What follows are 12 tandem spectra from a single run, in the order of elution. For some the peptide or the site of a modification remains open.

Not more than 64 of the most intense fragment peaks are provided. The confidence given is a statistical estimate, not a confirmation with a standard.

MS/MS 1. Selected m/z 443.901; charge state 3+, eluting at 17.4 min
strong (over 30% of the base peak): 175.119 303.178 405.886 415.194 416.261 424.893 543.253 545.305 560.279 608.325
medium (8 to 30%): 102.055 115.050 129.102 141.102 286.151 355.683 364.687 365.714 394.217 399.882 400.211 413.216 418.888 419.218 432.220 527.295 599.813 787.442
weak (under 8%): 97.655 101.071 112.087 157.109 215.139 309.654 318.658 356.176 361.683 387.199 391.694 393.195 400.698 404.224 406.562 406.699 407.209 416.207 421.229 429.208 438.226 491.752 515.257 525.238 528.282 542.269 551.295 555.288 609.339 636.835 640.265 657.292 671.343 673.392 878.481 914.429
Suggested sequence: REEQK[+114.0429]ELQR
P(correct): 0.98
Close rivals: nothing close
Backbone bonds with an ion: 7 of 8
Source protein: Nitric oxide synthase-interacting protein (Nosip, Q9D6T0)
Assigned peaks:
545.305,y4+
416.261,y3+
543.253,b4+
303.178,y2+
175.119,y1+
415.194,b3+
286.151,b2+
527.295,y4-H2O+
787.442,y5+
102.055,immonium E
387.199,a3+
515.257,a4+
101.071,immonium Q
528.282,y4-NH3+
112.087,immonium R-NH3
438.226,precursor-NH3+++
914.429,b6+
393.195,b5++
525.238,b4-H2O+
157.109,y1-H2O+

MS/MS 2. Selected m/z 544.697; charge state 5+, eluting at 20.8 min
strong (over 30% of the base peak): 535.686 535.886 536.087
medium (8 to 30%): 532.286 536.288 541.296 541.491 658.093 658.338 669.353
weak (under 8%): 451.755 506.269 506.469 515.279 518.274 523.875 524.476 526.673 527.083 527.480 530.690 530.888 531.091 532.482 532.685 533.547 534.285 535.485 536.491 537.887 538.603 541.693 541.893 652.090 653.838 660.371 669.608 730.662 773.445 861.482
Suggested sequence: not identified

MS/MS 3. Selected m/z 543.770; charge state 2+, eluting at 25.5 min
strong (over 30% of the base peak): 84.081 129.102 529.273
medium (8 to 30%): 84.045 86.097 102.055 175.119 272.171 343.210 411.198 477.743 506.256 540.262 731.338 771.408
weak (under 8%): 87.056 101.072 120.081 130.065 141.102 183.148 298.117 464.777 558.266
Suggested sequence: EWK[+114.0429]GEAPR
P(correct): 0.95
Close rivals: nothing close
Backbone bonds with an ion: 5 of 7
Source protein: Inactive ubiquitin thioesterase OTULINL (Otulinl, Q3TVP5)
Assigned peaks:
529.273,y5+
272.171,y2+
771.408,y6+
175.119,y1+
343.210,y3+
84.045,immonium E-H2O
102.055,a1+
540.262,b3-H2O+
558.266,b3+
298.117,b2-H2O+

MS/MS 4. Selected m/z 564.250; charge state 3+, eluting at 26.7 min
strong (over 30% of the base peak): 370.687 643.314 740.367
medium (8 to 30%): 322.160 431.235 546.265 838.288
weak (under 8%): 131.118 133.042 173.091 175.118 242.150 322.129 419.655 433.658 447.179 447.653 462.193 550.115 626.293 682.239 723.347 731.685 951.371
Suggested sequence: no peptide assigned

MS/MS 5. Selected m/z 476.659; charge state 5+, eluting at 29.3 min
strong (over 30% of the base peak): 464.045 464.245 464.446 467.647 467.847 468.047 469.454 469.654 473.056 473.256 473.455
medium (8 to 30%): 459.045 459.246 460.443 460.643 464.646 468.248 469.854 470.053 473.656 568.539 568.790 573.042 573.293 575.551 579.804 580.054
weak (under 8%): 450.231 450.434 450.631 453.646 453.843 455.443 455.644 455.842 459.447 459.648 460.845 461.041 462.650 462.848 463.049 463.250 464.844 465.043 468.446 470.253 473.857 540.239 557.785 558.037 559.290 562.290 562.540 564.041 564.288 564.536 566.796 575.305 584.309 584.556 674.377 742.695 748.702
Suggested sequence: not identified

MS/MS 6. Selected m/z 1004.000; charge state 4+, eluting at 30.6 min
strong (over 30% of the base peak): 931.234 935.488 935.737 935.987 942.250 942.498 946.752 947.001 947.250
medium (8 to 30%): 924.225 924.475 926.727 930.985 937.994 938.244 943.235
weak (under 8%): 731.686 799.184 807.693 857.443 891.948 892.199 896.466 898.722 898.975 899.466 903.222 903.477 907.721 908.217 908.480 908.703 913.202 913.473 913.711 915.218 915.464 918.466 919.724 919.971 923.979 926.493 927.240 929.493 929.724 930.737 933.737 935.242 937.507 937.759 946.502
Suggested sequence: none found

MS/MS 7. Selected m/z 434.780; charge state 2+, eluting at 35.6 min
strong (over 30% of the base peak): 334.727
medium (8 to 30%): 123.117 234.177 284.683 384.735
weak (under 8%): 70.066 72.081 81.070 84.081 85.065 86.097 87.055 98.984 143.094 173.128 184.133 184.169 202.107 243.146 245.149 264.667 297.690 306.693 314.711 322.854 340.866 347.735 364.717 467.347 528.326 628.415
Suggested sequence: unassigned

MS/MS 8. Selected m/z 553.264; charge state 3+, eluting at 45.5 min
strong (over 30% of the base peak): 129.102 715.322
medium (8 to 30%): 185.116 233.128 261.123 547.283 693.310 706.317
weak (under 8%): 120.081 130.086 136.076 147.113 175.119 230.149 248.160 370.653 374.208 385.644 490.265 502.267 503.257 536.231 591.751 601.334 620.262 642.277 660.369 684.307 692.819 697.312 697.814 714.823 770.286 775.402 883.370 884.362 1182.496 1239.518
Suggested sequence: KTEESESYVESEIK
P(correct): 0.45
Close rivals: TKKEWESSC[+57.0215]FVEK [0.10]; none of these [0.45]
Assigned peaks, taking the likeliest candidate:
129.102,y1-H2O+
706.317,y12-NH3++
147.113,y1+
230.149,b2+
136.076,immonium Y
714.823,y12++
130.086,y1-NH3+
1182.496,b10+
591.751,b10++

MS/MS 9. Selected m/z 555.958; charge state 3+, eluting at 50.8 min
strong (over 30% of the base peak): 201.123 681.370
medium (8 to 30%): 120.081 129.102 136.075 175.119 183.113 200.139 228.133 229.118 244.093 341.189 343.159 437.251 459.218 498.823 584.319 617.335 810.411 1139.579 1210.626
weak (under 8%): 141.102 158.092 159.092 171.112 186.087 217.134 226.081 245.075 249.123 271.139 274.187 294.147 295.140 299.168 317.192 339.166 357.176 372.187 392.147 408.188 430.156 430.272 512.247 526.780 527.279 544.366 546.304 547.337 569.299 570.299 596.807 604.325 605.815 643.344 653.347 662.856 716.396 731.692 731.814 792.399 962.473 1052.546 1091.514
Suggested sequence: unknown

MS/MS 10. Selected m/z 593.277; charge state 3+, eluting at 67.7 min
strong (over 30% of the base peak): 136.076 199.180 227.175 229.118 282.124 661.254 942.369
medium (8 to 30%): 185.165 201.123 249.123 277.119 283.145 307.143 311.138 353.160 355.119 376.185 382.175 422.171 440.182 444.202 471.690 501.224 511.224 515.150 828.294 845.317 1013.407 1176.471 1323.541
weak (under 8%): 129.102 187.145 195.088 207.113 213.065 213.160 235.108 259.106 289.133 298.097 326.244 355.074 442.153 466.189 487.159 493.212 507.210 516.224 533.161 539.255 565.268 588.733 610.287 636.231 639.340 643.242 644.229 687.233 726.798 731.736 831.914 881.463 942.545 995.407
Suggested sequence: not identified

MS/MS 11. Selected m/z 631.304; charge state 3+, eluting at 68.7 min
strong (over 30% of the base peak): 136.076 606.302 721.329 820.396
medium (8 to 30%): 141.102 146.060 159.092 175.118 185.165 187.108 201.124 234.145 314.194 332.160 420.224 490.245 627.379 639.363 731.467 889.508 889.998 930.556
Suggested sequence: LSEK[+114.0429]EEEIVDWWSK
P(correct): 0.90
Close rivals: nothing close
Backbone bonds with an ion: 6 of 13
Source protein: Myoferlin (Myof, Q69ZN7)
Assigned peaks:
820.396,y6+
721.329,y5+
606.302,y4+
201.124,b2+
234.145,y2+
159.092,immonium W
420.224,y3+

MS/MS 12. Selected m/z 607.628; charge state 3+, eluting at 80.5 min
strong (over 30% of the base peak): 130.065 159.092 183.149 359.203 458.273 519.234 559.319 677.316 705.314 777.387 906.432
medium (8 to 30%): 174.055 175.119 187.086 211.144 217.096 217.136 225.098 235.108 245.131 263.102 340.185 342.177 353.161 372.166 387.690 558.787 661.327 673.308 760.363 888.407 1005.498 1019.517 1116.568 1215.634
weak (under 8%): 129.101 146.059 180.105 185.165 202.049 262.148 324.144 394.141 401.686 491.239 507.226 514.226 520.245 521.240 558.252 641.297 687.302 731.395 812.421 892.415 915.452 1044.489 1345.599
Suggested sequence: unassigned

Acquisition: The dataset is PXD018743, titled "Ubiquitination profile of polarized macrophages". Source organism: Mus musculus. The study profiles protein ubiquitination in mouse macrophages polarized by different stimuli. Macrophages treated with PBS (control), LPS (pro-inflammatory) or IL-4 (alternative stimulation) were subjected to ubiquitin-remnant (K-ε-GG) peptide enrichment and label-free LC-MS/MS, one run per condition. Sample details: material: macrophages; treatment: vehicle (PBS); extract: K-ε-GG ubiquitin remnant peptide enrichment. Protease used: trypsin. The peptide ions were fragmented by HCD; the mass spectrometer was Q Exactive.